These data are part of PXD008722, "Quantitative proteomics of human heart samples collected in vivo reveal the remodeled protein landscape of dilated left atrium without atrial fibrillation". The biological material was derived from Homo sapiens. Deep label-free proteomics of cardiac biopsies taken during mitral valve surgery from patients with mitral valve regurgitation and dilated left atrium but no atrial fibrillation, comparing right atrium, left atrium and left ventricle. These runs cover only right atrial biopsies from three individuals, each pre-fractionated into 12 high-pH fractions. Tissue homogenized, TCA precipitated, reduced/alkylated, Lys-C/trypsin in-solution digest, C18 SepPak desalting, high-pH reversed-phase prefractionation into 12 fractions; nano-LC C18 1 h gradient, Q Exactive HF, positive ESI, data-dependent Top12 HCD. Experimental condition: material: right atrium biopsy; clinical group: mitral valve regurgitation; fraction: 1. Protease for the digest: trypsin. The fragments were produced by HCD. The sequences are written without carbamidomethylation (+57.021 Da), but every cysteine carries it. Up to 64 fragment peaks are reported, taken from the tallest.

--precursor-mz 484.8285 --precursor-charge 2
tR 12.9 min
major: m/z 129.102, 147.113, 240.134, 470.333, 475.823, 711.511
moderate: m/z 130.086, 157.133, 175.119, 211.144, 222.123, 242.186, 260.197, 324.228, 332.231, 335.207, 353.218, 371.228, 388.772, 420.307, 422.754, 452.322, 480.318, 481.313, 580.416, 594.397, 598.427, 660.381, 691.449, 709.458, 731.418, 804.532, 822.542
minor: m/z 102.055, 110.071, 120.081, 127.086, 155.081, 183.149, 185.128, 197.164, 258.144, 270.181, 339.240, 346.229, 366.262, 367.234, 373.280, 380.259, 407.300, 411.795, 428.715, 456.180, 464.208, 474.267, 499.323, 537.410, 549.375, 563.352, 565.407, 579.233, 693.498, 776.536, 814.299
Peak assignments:
ion	m/z
a_1	102.055
y_1-H2O	129.102
y_1-NH3	130.086
y_1	147.113
int. PL-CO	183.149
int. PL	211.144
b_2-H2O	240.134
y_2-H2O	242.186
b_2	258.144
y_2	260.197
int. PLI	324.228
int. LKP	339.240
b_6-H2O^2	346.229
b_3-H2O	353.218
b_3	371.228
y_3	373.280
y_7-NH3^2	411.795
y_7^2	420.307
y_4-H2O	452.322
y_4	470.333
prec-H2O^2	475.823
b_4-H2O	481.313
b_4	499.323
y_5	598.427
b_6-H2O	691.449
b_6	709.458
y_6	711.511
b_7-H2O	804.532
b_7	822.542
Proposed peptide: EKLKPLIK (prob. 99%)
Monoisotopic mass: 967.6430 Da | Error: -0.6 ppm | Backbone bonds with an ion: 7 of 7 | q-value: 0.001 | Protein: Ribosome maturation protein SBDS (SBDS, Q9Y3A5) | Location: 188-195 | Observed mass: 967.642 Da | Residues the ladder does not order: none